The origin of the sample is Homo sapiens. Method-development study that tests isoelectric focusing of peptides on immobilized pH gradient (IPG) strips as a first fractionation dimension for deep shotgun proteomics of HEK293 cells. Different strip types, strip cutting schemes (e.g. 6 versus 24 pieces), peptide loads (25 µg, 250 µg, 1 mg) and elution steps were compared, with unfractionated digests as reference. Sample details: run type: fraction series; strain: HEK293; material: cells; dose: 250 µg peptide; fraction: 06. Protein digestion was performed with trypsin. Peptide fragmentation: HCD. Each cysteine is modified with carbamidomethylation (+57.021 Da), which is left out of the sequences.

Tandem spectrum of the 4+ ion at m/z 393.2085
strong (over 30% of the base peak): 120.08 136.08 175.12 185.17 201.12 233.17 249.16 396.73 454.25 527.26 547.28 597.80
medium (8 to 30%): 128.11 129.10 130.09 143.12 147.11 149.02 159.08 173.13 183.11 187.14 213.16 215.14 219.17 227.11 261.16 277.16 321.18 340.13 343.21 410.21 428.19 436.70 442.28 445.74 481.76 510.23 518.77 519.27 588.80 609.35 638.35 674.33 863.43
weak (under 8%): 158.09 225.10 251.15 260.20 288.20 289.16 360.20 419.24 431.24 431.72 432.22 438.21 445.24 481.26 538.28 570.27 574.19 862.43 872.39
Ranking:
  YIVTGEN(deam)GHRPAVR: 99%
PTMs: deamidation on N7
Monoisotopic mass: 1568.8059 Da
Matched intensity: 53%
Order not fixed by the main ion series: Y1-I2, G8-R10, P11-V13
Assignments:
136.08 imm(Y)
158.09 y1-NH3
159.08 internal-TG
173.13 internal-VT-CO
175.12 y1
183.11 internal-VT-H2O
185.17 internal-IV-CO
201.12 internal-VT
213.16 internal-IV
249.16 a2
277.16 b2
396.73 y7++
442.28 y4
445.74 y8-NH3++
454.25 y8++
518.77 y9++
519.27 y9++ M+1
538.28 y10-H2O++
547.28 y10++
588.80 y11-H2O++
597.80 y11++